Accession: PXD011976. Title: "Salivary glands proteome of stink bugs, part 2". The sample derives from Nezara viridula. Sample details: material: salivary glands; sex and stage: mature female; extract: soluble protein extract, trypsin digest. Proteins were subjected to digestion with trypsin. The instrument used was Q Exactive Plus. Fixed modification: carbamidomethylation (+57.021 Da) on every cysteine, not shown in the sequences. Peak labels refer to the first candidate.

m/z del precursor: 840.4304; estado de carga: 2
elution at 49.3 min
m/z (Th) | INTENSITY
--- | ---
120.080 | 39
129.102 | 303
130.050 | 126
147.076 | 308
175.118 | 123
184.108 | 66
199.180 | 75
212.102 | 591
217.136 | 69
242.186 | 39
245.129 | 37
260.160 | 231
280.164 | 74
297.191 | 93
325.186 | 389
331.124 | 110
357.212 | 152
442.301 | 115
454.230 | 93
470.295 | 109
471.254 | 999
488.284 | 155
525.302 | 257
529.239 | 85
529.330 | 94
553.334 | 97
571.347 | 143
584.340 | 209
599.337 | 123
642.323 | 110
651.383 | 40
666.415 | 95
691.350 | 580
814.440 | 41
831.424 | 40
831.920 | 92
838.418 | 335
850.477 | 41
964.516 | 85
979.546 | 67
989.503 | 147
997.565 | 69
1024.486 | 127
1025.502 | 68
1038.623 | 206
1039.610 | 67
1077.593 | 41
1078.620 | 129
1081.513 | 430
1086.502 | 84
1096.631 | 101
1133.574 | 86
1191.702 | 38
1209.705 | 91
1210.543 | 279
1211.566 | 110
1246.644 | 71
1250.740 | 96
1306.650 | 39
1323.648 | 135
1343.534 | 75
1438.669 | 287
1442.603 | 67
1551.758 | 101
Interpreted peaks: 120.080 is immonium F; 175.118 is y1; 242.186 is b2; 357.212 is b3; 442.301 is a4; 470.295 is b4; 571.347 is a5; 599.337 is b5; 691.350 is y7; 831.424 is precursor-H2O++; 831.920 is precursor-NH3++; 838.418 is y8; 989.503 is b8; 1024.486 is y9; 1081.513 is y10; 1323.648 is y12; 1438.669 is y13; 1551.758 is y14
Sequence: KLDLEGWFPGSGAFR
Chance of being right: 99%
PTMs: none
Backbone bonds with an ion: 9 of 14
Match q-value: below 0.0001
Protein match: serine--tRNA ligase (NEZAVI_LOCUS10648, A0A9P0HH46)
Position in protein: 454-468
Protein's organism: Nezara viridula
Observed mass: 1678.846 Da
Stretches of unproven order: P9-F14